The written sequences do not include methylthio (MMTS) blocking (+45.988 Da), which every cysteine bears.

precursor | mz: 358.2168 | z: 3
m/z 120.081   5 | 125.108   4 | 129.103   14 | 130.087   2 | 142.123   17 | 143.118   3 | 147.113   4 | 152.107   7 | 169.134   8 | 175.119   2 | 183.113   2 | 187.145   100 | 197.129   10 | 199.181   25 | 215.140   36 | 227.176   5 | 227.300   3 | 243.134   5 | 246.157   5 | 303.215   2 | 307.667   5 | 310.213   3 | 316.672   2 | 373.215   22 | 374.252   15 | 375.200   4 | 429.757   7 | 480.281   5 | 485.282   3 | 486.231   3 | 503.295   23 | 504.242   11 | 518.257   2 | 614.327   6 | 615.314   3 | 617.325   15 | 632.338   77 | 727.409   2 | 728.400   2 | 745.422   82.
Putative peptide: LTIIEEARK
Chance of being right: 99%
Alternatives: none
Modifications: none | Calculated mass: 1071.6288 Da | Matched intensity: 84% | Bonds covered: 8 of 8 | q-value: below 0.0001
Interpreted peaks:
129.10: y1-H2O
130.09: y1-NH3
147.11: y1
187.15: a2
197.13: b2-H2O
199.18: internal II-CO
215.14: b2
227.18: internal II
243.13: internal IE
303.22: y2
307.67: y5-H2O++
310.21: b3-H2O
316.67: y5++
373.22: y6++
374.25: y3
429.76: y7++
480.28: y8++
485.28: y4-H2O
486.23: internal EEAR
503.30: y4
614.33: y5-H2O
615.31: y5-NH3
632.34: y5
727.41: y6-H2O
728.40: y6-NH3
745.42: y6

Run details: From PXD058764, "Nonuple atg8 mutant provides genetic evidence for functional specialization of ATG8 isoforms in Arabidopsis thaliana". The sample was sourced from Arabidopsis thaliana. Recorded for this sample: strain: Col-0; material: seedlings, 7-day-old; extract: streptavidin pull-down of biotinylated proteins, on-bead trypsin digest. Digestion: trypsin. Acquisition: HCD on Orbitrap Exploris 480.